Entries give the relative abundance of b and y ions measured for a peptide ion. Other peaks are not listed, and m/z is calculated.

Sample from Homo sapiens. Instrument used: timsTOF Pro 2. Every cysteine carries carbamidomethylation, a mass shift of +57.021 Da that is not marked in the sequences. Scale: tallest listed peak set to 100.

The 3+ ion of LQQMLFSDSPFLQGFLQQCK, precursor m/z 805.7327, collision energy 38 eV
[242.150, 100] (b2)
[435.202, 14] (y3)
[504.750, 28] (y8^2)
[563.261, 15] (y4)
[614.333, 33] (b5)
[676.345, 31] (y5)
[761.401, 29] (b6)
[784.382, 28] (y13^2)
[880.435, 65] (y7)
[1008.493, 46] (y8)
[1294.614, 32] (b11)

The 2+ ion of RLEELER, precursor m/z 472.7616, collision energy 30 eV
[399.235, 66] (b3)
[417.246, 35] (y3)
[528.278, 28] (b4)
[546.288, 62] (y4)
[641.362, 100] (b5)
[675.331, 44] (y5)
[788.415, 38] (y6)

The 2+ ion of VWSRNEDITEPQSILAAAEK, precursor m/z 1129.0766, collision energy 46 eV
[418.230, 30] (y4)
[489.267, 100] (y5)
[602.351, 12] (y6)
[772.374, 14] (b6)
[802.467, 44] (y8)
[1027.578, 10] (y10)
[1230.575, 10] (b10)

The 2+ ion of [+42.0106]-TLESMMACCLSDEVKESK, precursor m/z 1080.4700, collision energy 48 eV
[363.187, 34] (y3)
[386.192, 60] (b3)
[473.224, 61] (b4)
[491.282, 63] (y4)
[735.305, 19] (b6)
[806.342, 100] (b7)
[921.452, 85] (y8)
[1194.567, 16] (y10)
[1354.598, 51] (y11)
[1425.635, 51] (y12)
[1556.675, 31] (y13)

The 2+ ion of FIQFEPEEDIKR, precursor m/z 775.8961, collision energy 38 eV
[303.214, 19] (y2)
[389.218, 100] (b3)
[416.298, 34] (y3)
[531.325, 67] (y4)
[665.329, 52] (b5)
[789.410, 39] (y6)
[886.463, 16] (y7)
[1015.505, 63] (y8)
[1162.574, 84] (y9)
[1290.632, 39] (y10)
[1403.717, 15] (y11)